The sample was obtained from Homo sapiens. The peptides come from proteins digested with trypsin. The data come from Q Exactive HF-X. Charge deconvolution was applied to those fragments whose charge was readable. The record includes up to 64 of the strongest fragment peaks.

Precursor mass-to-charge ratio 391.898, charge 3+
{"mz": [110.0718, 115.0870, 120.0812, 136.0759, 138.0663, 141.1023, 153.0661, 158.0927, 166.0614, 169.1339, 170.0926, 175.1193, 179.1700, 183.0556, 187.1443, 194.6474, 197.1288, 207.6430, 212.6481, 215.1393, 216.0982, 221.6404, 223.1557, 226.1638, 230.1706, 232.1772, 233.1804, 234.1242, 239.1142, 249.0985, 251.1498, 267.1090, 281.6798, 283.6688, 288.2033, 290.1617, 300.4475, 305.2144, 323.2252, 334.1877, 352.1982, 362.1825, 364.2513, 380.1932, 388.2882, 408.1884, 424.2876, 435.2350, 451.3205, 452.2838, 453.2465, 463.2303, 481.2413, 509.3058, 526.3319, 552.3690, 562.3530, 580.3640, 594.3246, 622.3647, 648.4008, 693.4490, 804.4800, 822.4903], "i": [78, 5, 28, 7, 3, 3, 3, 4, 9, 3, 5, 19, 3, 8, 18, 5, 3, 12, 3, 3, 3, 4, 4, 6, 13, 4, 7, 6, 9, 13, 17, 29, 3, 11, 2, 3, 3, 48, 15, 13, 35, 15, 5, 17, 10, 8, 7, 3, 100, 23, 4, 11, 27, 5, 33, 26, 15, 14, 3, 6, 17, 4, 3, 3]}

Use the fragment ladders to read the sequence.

Precursor m/z 391.898 at 3+ works out to 1172.672 Da neutral mass.

In the y series, reading runs from the C-terminus and begins at water plus a proton (19.018):
y1 451.3205: +432.3027 = K(+304.21)
y2 580.3640: +129.0435 = E
y3 693.4490: +113.0850 = L/I
y4 822.4903: +129.0413 = E
End of the y ladder to MH+: 351.19 = an unresolved gap

Reading from the N-terminal end, the b series starts at a proton (1.007):
b2 215.1393: +214.1320 = possibly L/I + T
b3 352.1982: +137.0589 = H
b4 481.2413: +129.0431 = E
b5 594.3246: +113.0833 = L/I
Difference between MH+ less water and the last b ion: 561.34 = possibly E + K(+304.21)

What the steps support is [214.1320 Da]HELEK(tmtpro); they leave the rest open. Mass does not tell L from I, so L stands for either.

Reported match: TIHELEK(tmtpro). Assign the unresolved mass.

- TI: calculated 214.132, observed 214.1320
Its calculated mass is 1172.673 Da, and the precursor gives 1172.672.

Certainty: high
Explained peaks: y(1) = 451.3205, y(1)^2+ = 226.1638, y(2) = 580.3640, y(3) = 693.4490, y(4) = 822.4903, b(2) = 215.1393, b(3) = 352.1982, b(4) = 481.2413, b(5) = 594.3246, y(2)-H2O = 562.3530, y(2)-H2O^2+ = 281.6798, y(4)-H2O = 804.4800, b(2)-H2O = 197.1288, b(3)-H2O = 334.1877, b(4)-H2O = 463.2303, a(2) = 187.1443, a(4) = 453.2465, int(IH-CO) = 223.1557, int(HE-CO) = 239.1142, int(HE-H2O) = 249.0985, int(IH) = 251.1498, int(HE) = 267.1090, int(IHE-H2O) = 362.1825, int(IHE) = 380.1932, H immonium = 110.0718, tag ion = 305.2144